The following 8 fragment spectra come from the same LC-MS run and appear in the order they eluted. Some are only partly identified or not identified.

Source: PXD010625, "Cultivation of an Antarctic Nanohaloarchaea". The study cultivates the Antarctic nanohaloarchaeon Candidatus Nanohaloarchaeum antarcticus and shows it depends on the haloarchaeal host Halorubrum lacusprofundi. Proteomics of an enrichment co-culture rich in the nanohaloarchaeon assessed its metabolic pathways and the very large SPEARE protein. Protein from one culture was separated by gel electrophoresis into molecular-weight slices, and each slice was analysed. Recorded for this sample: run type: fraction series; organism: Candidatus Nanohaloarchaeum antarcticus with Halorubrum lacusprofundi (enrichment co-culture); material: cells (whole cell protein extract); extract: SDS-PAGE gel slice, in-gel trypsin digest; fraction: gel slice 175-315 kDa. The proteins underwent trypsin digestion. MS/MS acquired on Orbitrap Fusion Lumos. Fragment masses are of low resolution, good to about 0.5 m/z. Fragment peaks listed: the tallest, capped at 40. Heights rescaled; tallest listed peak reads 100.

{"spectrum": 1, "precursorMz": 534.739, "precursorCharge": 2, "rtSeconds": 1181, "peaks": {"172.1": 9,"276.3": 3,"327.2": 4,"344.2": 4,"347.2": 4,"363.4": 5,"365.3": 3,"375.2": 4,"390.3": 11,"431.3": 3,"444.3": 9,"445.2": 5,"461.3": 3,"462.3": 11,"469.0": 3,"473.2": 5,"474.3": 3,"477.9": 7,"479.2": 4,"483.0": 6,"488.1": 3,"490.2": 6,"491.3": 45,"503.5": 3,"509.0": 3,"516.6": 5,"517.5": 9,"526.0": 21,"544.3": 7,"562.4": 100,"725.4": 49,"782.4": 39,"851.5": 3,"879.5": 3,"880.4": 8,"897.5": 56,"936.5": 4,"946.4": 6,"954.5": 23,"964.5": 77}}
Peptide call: NGN(deam)GYATNTR
Probability: 99%
Stretches of unproven order: T9-R10
Labelled peaks: 276.3 (y2 +TR) | 390.3 (y3 +N) | 491.3 (y4 +T) | 562.4 (y5 +A) | 725.4 (y6 +Y) | 363.4 (y6 2+) | 782.4 (y7 +G) | 897.5 (y8 +N(deam)) | 954.5 (y9 +G) | 477.9 (y9 2+) | 172.1 (b2 +NG) | 344.2 (b4 +N(deam)G) | 473.2 (y4-H2O) | 544.3 (y5-H2O) | 879.5 (y8-H2O) | 880.4 (y8-NH3) | 936.5 (y9-H2O) | 327.2 (b4-NH3) | 490.2 (b5-NH3) | 526.0 (precursor-H2O 2+)

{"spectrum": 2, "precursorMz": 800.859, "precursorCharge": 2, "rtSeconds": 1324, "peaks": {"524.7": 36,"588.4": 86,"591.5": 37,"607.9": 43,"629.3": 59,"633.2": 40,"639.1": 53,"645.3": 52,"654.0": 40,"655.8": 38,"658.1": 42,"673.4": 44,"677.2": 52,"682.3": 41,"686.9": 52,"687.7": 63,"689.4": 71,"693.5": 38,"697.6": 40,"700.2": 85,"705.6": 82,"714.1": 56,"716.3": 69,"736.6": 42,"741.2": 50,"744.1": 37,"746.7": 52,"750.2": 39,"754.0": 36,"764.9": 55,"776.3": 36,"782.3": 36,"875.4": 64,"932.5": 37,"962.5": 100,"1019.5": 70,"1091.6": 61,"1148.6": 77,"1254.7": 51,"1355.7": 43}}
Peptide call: (cam)-STTYESGETPTGGTR
Probability: 15%
Alternatives: STTYESGE(cam)TPTGGTR (10%); STTYE(cam)SGETPTGGTR (10%); something else (65%)
Labelled peaks (top candidate): 588.4 (y6) | 689.4 (y7 +T) | 875.4 (y9 +GE) | 962.5 (y10 +S) | 1091.6 (y11 +E) | 1254.7 (y12 +Y) | 1355.7 (y13 +T)

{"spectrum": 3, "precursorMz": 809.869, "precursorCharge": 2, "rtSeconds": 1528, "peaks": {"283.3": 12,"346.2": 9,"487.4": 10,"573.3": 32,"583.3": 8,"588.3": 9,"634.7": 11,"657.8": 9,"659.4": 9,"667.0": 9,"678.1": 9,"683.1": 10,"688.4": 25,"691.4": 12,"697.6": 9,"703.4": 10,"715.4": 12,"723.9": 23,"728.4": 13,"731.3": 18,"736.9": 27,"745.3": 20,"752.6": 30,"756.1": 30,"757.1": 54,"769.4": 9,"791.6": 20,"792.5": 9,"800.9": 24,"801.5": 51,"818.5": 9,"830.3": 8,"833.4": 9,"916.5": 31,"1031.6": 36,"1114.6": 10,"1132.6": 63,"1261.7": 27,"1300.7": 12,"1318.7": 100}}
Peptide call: N(deam)GKGETDDIDNLGNR
Probability: 95%
Stretches of unproven order: N11-L12, G13-R15
Labelled peaks: 346.2 (y3 +GNR) | 573.3 (y5 +NL) | 688.4 (y6 +D) | 801.5 (y7 +I) | 916.5 (y8 +D) | 1031.6 (y9 +D) | 1132.6 (y10 +T) | 1261.7 (y11 +E) | 1318.7 (y12 +G) | 723.9 (y13 2+ +K) | 752.6 (y14 2+ +G) | 487.4 (b5) | 588.3 (b6 +T) | 703.4 (b7 +D) | 818.5 (b8 +D) | 1114.6 (y10-H2O) | 1300.7 (y12-H2O) | 283.3 (b3-H2O) | 800.9 (precursor-H2O 2+)

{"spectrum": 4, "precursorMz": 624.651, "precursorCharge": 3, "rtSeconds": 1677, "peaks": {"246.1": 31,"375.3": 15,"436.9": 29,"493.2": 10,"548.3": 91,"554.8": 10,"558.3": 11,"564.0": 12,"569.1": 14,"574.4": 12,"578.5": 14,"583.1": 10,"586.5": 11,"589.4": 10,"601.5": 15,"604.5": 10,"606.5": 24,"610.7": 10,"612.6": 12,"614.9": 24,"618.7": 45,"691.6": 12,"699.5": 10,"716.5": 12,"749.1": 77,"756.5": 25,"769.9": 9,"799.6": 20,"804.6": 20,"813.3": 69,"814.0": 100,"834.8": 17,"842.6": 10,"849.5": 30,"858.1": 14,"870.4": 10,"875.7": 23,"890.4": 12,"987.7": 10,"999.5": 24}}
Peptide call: NDLQREQDRLLDEAR at M+1
Probability: 99%
Stretches of unproven order: N1-D2, L3-E6, A14-R15
Labelled peaks: 246.1 (y2 +AR) | 375.3 (y3 +E) | 716.5 (y6 +LLD) | 436.9 (y7 2+ +R) | 987.7 (y8 +D) | 558.3 (y9 2+ +Q) | 548.3 (y13 3+) | 999.5 (b8) | 578.5 (b9 2+ +R) | 691.6 (b11 2+ +LL) | 749.1 (b12 2+ +D) | 813.3 (b13 2+ +E) | 699.5 (y6-NH3) | 804.6 (b13-H2O 2+) | 586.5 (y14 3+ or y5-NH3) | 618.7 (precursor-H2O 3+)

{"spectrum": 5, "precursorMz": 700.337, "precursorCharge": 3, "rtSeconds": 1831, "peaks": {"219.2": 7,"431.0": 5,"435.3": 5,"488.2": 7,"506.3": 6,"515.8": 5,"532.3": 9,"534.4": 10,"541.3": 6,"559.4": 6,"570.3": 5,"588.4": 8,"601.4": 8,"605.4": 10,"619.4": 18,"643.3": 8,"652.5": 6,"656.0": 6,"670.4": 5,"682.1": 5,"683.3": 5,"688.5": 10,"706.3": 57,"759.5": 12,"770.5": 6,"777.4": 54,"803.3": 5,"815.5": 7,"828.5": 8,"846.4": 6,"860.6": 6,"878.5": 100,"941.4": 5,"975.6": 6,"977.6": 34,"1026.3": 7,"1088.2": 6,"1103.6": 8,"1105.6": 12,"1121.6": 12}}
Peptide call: FATDVATASEQVTASSEEVR at M+1
Probability: 99%
Stretches of unproven order: F1-A2, T3-D4, T7-E10, T13-S15, E17-R20
Labelled peaks: 532.3 (y4) | 619.4 (y5 +S) | 878.5 (y8 +TAS) | 977.6 (y9 +V) | 1105.6 (y10 +Q) | 219.2 (b2 +FA) | 435.3 (b4 +TD) | 534.4 (b5 +V) | 605.4 (b6 +A) | 1121.6 (b11) | 601.4 (y5-H2O) | 846.4 (b9-H2O) | 1103.6 (b11-H2O) | 506.3 (a5) | 706.3 (y6 or b7) | 759.5 (b8-H2O or y7-H2O) | 777.4 (y7 or b8)

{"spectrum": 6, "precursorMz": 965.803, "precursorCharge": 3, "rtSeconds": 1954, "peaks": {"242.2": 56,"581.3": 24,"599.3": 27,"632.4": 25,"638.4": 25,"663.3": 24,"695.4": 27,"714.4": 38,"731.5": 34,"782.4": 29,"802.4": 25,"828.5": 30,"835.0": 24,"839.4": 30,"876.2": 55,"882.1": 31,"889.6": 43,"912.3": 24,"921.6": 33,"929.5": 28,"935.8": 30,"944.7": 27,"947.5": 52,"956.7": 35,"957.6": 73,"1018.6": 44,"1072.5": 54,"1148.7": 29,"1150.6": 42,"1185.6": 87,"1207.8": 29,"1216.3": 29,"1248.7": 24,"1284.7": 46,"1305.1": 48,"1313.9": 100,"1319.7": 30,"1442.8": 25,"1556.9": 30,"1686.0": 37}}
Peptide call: (cam)-LVPVDEDGNTLENSAVLDQDHLSTTR
Probability: 20%
Alternatives: LVPVD(cam)EDGNTLENSAVLDQDHLSTTR (10%); something else (70%)
Labelled peaks (top candidate): 714.4 (y6) | 957.6 (y8 +QD) | 1072.5 (y9 +D) | 1185.6 (y10 +L) | 1284.7 (y11 +V) | 1442.8 (y13 +SA) | 1556.9 (y14 +N) | 1686.0 (y15 +E) | 1313.9 (y24 2+) | 876.2 (y24 3+) | 581.3 (b5) | 912.3 (b17 2+) | 1207.8 (b22-H2O 2+) | 242.2 (a2)

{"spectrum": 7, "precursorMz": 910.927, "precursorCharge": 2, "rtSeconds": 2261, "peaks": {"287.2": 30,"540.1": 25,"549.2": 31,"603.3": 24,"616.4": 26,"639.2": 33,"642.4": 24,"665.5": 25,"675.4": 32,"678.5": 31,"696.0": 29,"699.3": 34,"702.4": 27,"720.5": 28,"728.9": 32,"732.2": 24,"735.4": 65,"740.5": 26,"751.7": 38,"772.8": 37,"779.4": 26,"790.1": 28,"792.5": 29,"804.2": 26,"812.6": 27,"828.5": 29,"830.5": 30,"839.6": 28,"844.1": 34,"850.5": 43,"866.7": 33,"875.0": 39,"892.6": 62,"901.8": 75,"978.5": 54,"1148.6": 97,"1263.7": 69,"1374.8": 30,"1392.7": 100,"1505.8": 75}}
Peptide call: QWIEDGLQDWC(cam)ITR at M+1
Probability: 99%
Stretches of unproven order: Q1-W2, G6-L7, C11-R14
Labelled peaks: 549.2 (y4) | 735.4 (y5 +W) | 850.5 (y6 +D) | 978.5 (y7 +Q) | 1148.6 (y9 +GL) | 1263.7 (y10 +D) | 1392.7 (y11 +E) | 1505.8 (y12 +I) | 540.1 (b4-NH3) | 287.2 (a2) | 901.8 (precursor-H2O 2+)

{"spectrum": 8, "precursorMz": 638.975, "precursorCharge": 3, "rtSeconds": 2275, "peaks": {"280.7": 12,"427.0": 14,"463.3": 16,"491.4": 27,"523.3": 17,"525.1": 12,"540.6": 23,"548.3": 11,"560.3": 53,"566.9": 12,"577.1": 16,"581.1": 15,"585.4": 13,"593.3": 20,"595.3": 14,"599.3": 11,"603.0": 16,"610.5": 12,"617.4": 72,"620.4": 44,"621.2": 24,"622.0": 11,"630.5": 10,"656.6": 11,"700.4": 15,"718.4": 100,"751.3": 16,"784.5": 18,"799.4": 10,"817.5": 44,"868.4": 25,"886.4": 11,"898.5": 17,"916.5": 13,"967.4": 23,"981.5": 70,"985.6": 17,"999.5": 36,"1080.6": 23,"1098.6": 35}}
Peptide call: IPFYDDFTVVTGPN(deam)GSGK
Probability: 85%
Alternatives: something else (15%)
Stretches of unproven order: I1-D6, F7-T8, G15-K18
Labelled peaks: 463.3 (y5) | 560.3 (y6 +P) | 280.7 (y6 2+) | 617.4 (y7 +G) | 718.4 (y8 +T) | 817.5 (y9 +V) | 916.5 (y10 +V) | 751.3 (b6) | 999.5 (b8 +FT) | 1098.6 (b9 +V) | 784.5 (b14 2+) | 700.4 (y8-H2O) | 799.4 (y9-H2O) | 981.5 (b8-H2O) | 1080.6 (b9-H2O) | 599.3 (b10 2+ or y7-H2O) | 898.5 (b7 or y10-H2O)